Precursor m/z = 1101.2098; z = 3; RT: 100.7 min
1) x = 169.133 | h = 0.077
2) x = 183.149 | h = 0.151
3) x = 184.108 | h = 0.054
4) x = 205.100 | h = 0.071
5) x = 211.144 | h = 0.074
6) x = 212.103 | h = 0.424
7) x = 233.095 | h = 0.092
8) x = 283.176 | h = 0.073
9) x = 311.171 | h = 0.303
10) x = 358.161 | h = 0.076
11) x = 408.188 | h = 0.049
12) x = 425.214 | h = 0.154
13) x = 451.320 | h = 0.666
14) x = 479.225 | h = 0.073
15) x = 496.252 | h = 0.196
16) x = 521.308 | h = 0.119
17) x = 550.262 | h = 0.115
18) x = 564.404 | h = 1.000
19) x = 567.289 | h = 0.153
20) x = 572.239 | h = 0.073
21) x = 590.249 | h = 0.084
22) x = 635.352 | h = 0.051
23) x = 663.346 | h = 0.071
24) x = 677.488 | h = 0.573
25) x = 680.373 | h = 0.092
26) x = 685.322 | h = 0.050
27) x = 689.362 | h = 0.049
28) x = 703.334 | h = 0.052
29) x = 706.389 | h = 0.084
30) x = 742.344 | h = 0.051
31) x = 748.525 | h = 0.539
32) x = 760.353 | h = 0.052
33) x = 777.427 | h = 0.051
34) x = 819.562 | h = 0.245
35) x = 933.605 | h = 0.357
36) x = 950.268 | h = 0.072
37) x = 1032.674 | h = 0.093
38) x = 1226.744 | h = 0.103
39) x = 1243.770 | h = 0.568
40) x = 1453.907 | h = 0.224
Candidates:
1. TMLEDLGMDDEGDDDPVPLPNVNAAILK[+304.2071] - 90%
Molecular formula: C135[13C]7H230N32[15N]2O51S2
Calculated mass: 3300.6066 Da
Precursor error: +0.3 ppm
Bonds covered: 13 of 27
Neutral mass: 3300.608 Da
Residues whose order the peaks leave open: T1-M2, L3-D5, M8-V17, P18-L19, P20-N21
Peak identities:
564.404 y2
451.320 y1
677.488 y3
1243.770 y9
748.525 y4
212.103 int(PN)
933.605 y6
311.171 int(PNV)
819.562 y5
1453.907 y11
496.252 int(PNVNA)
425.214 int(PNVN)
567.289 int(PNVNAA)
183.149 int(PL-CO)
521.308 int(PLPNV)
1226.744 y9-NH3
1032.674 y7
233.095 b2
590.249 b5
358.161 int(LED)
211.144 int(PL)
572.239 b5-H2O
205.100 a2
184.108 int(PN-CO)
760.353 b7
703.334 b6
635.352 int(PLPNVN)
742.344 b7-H2O
685.322 b6-H2O

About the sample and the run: The sample was prepared from Rattus norvegicus. The proteins had been digested by trypsin. The instrument used was Q Exactive HF.